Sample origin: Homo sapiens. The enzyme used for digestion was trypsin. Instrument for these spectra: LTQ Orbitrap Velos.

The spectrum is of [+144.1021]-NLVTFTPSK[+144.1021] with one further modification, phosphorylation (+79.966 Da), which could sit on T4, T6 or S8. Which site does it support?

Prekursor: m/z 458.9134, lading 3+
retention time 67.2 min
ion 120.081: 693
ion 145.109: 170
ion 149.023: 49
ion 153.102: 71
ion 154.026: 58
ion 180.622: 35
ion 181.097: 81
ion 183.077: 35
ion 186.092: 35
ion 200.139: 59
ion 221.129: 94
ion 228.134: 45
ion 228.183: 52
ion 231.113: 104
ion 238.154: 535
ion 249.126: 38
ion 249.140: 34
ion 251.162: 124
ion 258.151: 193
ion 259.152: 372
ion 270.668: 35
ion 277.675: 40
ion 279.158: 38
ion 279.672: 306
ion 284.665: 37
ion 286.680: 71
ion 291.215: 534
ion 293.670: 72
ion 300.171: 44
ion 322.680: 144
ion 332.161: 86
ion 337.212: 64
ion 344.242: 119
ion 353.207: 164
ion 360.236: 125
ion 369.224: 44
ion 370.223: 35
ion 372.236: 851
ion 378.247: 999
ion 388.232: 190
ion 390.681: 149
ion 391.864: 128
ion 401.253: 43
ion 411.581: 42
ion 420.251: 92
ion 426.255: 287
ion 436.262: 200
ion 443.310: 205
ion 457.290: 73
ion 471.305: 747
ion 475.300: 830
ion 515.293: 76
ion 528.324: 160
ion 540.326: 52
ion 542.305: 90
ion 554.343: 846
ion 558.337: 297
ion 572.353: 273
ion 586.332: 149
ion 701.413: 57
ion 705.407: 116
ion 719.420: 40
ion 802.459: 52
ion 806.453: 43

The modification is located at T6, i.e. [+144.1021]-NLVTFT[+79.9663]PSK[+144.1021]. Supporting ion data: b4 at 572.353 and b5 at 719.420. Fit: T6, not T4. Take y3++ at 238.154, y2 at 378.247 and y3 at 475.300: this evidence fits T6 and not S8.

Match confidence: almost certain
Fragment assignments:
120.081 → immonium F
145.109 → cleaved tag
180.622 → y2-H2O++
221.129 → internal TF-CO
231.113 → internal TF-H2O
238.154 → y3++
249.126 → internal TF
259.152 → b1
279.672 → y4-H3PO4++
291.215 → y1
344.242 → a2
353.207 → y5-H3PO4++
360.236 → y2-H2O
372.236 → b2
378.247 → y2
426.255 → precursor-H3PO4+++
443.310 → a3
457.290 → y3-H2O
471.305 → b3
475.300 → y3
554.343 → b4-H2O
558.337 → y4-H3PO4
572.353 → b4
701.413 → b5-H2O
705.407 → y5-H3PO4
719.420 → b5
802.459 → b6-H3PO4
806.453 → y6-H3PO4